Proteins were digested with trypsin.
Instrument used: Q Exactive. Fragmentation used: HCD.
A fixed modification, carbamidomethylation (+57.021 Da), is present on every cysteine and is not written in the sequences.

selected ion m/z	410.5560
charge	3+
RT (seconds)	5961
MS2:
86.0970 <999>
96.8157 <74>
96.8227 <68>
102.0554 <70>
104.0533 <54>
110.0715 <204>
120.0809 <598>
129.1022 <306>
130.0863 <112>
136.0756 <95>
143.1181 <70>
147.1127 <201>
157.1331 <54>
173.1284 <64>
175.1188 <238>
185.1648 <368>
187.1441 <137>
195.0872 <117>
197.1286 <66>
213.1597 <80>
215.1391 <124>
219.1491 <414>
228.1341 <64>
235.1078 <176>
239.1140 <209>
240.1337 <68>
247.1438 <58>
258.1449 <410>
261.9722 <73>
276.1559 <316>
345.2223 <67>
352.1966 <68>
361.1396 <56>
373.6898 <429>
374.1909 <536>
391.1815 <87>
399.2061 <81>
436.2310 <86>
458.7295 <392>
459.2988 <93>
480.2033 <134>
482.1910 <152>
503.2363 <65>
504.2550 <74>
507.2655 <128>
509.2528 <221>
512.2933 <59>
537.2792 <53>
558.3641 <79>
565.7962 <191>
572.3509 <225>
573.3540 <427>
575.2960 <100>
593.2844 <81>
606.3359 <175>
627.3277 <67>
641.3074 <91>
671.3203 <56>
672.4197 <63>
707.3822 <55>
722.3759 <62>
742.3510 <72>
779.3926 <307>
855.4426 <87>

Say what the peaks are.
{"86.0970": "imm. L/I", "102.0554": "imm. E", "110.0715": "imm. H", "120.0809": "imm. F", "129.1022": "y_1-18", "130.0863": "y_1-17", "147.1127": "y_1", "185.1648": "a_2", "187.1441": "internal LT-28", "195.0872": "internal HG", "197.1286": "internal LT-18", "213.1597": "b_2", "215.1391": "internal LT", "239.1140": "internal TH", "258.1449": "y_2-18", "276.1559": "y_2", "352.1966": "internal LTH", "391.1815": "y_3", "458.7295": "y_8^2+", "509.2528": "y_9^2+", "565.7962": "y_10^2+", "722.3759": "y_6", "779.3926": "y_7"}

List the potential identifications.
{"VLTHGFALDEK": "almost certain"}